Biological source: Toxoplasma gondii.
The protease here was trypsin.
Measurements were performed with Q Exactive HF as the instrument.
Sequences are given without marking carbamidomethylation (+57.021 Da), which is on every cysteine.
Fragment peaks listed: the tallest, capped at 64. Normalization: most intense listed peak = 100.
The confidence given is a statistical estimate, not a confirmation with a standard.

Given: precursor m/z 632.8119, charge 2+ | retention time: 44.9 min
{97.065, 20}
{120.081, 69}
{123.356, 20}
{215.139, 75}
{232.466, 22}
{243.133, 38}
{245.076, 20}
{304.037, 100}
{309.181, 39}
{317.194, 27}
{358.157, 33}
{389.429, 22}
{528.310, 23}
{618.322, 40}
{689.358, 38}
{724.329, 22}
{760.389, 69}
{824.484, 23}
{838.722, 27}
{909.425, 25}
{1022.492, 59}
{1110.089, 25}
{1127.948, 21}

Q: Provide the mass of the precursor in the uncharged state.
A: The value is 1263.609 Da, the product of (m/z − 1.00728) and 2.

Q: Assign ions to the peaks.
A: 317.19 = y3 +AAR, 618.32 = y6 +SVD, 689.36 = y7 +A, 760.39 = y8 +A, 1022.49 = y10 +DF, 243.13 = b2 +LE, 358.16 = b3 +D, 215.14 = a2, 245.08 = internal ED, 120.08 = Imm-F

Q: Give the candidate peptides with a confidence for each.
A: LEDFAASVDAAR
Match confidence: 99%

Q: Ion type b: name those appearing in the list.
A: b2 and b3.